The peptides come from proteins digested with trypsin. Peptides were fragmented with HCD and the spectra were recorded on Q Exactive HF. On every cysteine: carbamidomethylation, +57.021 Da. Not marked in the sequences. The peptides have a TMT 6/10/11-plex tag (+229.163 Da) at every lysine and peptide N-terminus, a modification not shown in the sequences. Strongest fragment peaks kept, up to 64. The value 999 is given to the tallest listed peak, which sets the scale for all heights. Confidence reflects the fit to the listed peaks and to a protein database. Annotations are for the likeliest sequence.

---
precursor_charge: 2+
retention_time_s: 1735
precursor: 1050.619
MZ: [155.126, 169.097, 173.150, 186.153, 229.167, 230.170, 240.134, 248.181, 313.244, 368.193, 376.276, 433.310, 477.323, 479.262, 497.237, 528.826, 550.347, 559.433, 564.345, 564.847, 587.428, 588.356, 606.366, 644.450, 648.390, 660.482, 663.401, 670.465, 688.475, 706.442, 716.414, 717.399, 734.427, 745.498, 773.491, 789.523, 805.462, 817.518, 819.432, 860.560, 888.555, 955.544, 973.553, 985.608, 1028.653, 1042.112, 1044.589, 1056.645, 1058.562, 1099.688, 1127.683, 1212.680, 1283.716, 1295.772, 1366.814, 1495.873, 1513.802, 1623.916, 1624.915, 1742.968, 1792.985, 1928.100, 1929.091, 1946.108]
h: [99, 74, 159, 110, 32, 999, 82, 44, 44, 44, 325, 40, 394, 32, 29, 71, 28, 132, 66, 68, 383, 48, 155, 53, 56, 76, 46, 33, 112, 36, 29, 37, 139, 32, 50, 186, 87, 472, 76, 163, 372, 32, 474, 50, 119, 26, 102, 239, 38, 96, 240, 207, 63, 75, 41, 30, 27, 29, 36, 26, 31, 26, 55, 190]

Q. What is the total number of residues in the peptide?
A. The peptide is 14 residues long.

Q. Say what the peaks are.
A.
m/z 376.276: y1 +K
m/z 477.323: y2 +T
m/z 606.366: y3 +E
m/z 734.427: y4 +Q
m/z 805.462: y5 +A
m/z 973.553: y7 +PA
m/z 1044.589: y8 +A
m/z 1212.680: y10 +PA
m/z 1283.716: y11 +A
m/z 1513.802: y13 +TE
m/z 587.428: b1 +K
m/z 688.475: b2 +T
m/z 817.518: b3 +E
m/z 888.555: b4 +A
m/z 985.608: b5 +P
m/z 1056.645: b6 +A
m/z 1127.683: b7 +A
m/z 564.345: b7^2
m/z 1295.772: b9 +PA
m/z 648.390: b9^2
m/z 1366.814: b10 +A
m/z 1623.916: b12 +QE
m/z 588.356: y3-H2O
m/z 716.414: y4-H2O
m/z 717.399: y4-NH3
m/z 955.544: y7-H2O
m/z 670.465: b2-H2O
m/z 559.433: a1
m/z 660.482: a2
m/z 789.523: a3
m/z 860.560: a4
m/z 1028.653: a6
m/z 1099.688: a7
m/z 1042.112: p-NH3^2
m/z 169.097: int AP
m/z 240.134: int APA
m/z 368.193: int PAAQ
m/z 479.262: int PAAPAA
m/z 497.237: int PAAQE
m/z 230.170: tag ion
m/z 564.847: b7^2+i
m/z 1624.915: b12+i

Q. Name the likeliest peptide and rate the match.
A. {"KTEAPAAPAAQETK": "secure"}